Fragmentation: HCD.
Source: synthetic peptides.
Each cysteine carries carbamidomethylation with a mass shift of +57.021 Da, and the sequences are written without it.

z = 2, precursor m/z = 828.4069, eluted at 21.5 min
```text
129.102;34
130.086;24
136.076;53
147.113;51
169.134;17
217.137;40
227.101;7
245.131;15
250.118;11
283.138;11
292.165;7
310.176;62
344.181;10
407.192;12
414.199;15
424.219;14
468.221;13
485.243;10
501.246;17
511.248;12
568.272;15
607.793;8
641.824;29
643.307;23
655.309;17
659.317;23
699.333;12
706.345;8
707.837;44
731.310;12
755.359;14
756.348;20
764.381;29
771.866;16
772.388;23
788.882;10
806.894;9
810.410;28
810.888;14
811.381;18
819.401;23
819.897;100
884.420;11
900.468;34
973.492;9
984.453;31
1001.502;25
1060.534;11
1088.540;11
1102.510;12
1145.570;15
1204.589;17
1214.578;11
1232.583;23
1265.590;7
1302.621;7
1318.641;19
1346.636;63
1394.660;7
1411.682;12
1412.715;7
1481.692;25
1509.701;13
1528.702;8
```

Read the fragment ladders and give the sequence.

For precursor m/z 828.4069 and charge 2+: neutral mass 1654.799 Da.

We read the y series from the C-terminus, starting from water plus a proton (19.018):
y1 147.113: +128.095 = K
y2 310.176: +163.063 = Y
y3 424.219: +114.043 = N
y4 511.248: +87.029 = S
y5 568.272: +57.024 = G
y6 655.309: +87.037 = S
y7 756.348: +101.039 = T
y8 884.420: +128.072 = Q
y 1411.682: +527.262 = a stretch of undetermined residues
MH+ minus the last y ion: 244.12 = a gap that could be F + P, or L/I + M

The b series is read from the N-terminus and starts from a proton (1.007):
b2 245.131: +244.124 = a gap that could be F + P, or L/I + M
b 659.317: +414.186 = a stretch of undetermined residues
b 900.468: +241.151 = a gap that could be L/I + Q
b 1001.502: +101.034 = T
b 1088.540: +87.038 = S
b 1145.570: +57.030 = G
b 1232.583: +87.013 = S
b 1346.636: +114.053 = N
b 1509.701: +163.065 = Y
What remains between the final b ion and the whole peptide (MH+, less water)? 128.09 = K

The complement of y 884.420 lies 113.08 from b 659.317: L/I

Putting the steps together: <244.124><414.186>LQTSGSNYK. This is not a full sequence. Leu and Ile weigh the same, so both are written L.

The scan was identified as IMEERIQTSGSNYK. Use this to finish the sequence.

244.124 Da is IM, whose residues add up to 244.125.
414.186 Da is EER, whose residues add up to 414.186.
Whole peptide: calculated 1654.798 Da, measured 1654.799.

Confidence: 99%
Assignments: {"y1-H2O": 129.10, "y1-NH3": 130.09, "Imm-Y": 136.08, "y1": 147.11, "a2": 217.14, "b2": 245.13, "y2-H2O": 292.17, "y2": 310.18, "y3-NH3": 407.19, "y3": 424.22, "y4": 511.25, "y5": 568.27, "b11-H2O 2+": 607.79, "y11 2+": 641.82, "y6": 655.31, "b5": 659.32, "y12 2+": 706.35, "b13 2+": 755.36, "y7": 756.35, "y13 2+": 771.87, "p-H2O 2+": 819.40, "p-NH3 2+": 819.90, "y8": 884.42, "b7": 900.47, "b8": 1001.50, "b9": 1088.54, "b10": 1145.57, "b11-H2O": 1214.58, "b11": 1232.58, "a12": 1318.64, "b12": 1346.64, "y12-NH3": 1394.66, "y12": 1411.68, "b13": 1509.70}